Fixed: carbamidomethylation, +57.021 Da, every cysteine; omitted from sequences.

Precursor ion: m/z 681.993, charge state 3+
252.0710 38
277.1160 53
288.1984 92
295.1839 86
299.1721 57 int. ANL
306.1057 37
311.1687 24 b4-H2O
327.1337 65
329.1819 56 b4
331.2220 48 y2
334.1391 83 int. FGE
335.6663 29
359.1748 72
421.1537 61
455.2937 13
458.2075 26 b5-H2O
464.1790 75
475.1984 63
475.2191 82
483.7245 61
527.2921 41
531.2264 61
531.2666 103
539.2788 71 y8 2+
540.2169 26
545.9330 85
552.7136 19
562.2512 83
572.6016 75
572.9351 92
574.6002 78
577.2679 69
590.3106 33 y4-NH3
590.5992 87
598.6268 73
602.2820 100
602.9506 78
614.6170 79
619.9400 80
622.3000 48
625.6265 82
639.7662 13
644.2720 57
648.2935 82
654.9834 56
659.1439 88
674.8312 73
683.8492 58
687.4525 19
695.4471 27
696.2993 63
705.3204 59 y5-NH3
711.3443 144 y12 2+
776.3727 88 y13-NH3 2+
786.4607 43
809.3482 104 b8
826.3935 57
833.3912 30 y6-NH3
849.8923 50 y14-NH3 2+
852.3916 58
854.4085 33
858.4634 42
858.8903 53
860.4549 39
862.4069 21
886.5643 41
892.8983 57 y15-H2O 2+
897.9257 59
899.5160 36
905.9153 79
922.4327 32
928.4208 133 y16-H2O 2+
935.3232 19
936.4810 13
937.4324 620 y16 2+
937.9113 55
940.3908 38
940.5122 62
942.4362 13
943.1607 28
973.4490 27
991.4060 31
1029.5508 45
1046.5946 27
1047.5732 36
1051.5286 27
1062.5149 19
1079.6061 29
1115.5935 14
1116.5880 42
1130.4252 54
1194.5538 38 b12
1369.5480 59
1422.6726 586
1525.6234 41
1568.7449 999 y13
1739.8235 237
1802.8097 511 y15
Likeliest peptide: AVASM(+15.99)FGESANLQDFERR, probability 0.99
Chemical formula: C86H134N26O30S | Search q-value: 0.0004 | Organism: Flavobacterium johnsoniae | Precursor neutral mass: 2042.957 Da

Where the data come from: Taxonomy: Flavobacterium johnsoniae. The proteins were cleaved with trypsin. The mass spectrometer was timsTOF Pro.